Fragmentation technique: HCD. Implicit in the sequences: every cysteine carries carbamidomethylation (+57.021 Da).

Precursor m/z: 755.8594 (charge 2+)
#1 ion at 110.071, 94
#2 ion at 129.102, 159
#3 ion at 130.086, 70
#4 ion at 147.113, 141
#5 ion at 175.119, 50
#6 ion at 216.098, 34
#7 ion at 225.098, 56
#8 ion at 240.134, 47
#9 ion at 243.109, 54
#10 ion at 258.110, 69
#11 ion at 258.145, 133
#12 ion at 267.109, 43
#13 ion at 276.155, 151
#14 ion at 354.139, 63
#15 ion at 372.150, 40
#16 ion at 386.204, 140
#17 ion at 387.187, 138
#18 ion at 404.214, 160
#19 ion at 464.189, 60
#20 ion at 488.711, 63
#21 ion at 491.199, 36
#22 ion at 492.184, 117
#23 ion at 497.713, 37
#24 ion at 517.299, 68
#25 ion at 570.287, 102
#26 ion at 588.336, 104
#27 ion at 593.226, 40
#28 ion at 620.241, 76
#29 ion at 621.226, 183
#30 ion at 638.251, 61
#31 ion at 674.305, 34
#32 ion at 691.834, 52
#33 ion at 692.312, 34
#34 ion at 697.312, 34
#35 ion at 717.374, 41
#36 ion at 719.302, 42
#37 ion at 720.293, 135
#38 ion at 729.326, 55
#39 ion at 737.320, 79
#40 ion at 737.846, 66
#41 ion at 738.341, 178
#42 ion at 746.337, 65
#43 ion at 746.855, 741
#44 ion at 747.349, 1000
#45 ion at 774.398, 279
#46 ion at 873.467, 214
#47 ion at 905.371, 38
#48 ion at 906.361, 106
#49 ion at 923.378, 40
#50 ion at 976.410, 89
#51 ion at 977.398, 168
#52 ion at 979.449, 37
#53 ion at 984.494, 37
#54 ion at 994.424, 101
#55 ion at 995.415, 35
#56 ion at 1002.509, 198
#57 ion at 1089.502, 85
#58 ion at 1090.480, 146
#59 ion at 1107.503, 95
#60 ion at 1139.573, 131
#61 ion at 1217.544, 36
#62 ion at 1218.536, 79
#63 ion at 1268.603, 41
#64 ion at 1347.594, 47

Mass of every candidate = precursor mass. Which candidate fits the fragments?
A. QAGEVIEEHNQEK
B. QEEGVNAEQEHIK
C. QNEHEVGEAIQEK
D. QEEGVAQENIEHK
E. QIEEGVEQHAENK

Pick C, QNEHEVGEAIQEK. Ion matches (b and y): 5 for A, 3 for B, 21 for C, 3 for D and 2 for E.

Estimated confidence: very strong, 99%
Assigned peaks: 110.071 [imm. H], 129.102 [y1-H2O], 130.086 [y1-NH3], 147.113 [y1], 225.098 [b2-H2O], 243.109 [b2], 258.110 [internal QE], 258.145 [y2-H2O], 267.109 [internal EH], 276.155 [y2], 354.139 [b3-H2O], 372.150 [b3], 386.204 [y3-H2O], 387.187 [y3-NH3], 404.214 [y3], 488.711 [b9-H2O^2], 491.199 [b4-H2O], 492.184 [b4-NH3], 497.713 [b9^2], 517.299 [y4], 570.287 [y10^2], 588.336 [y5], 620.241 [b5-H2O], 621.226 [b5-NH3], 638.251 [b5], 691.834 [y12^2], 717.374 [y6], 719.302 [b6-H2O], 720.293 [b6-NH3], 737.320 [b6], 746.855 [prec-H2O^2], 747.349 [prec-NH3^2], 774.398 [y7], 873.467 [y8], 905.371 [b8-H2O], 906.361 [b8-NH3], 923.378 [b8], 976.410 [b9-H2O], 977.398 [b9-NH3], 984.494 [y9-H2O], 994.424 [b9], 1002.509 [y9], 1089.502 [b10-H2O], 1090.480 [b10-NH3], 1107.503 [b10], 1139.573 [y10], 1217.544 [b11-H2O], 1218.536 [b11-NH3], 1268.603 [y11], 1347.594 [b12-NH3]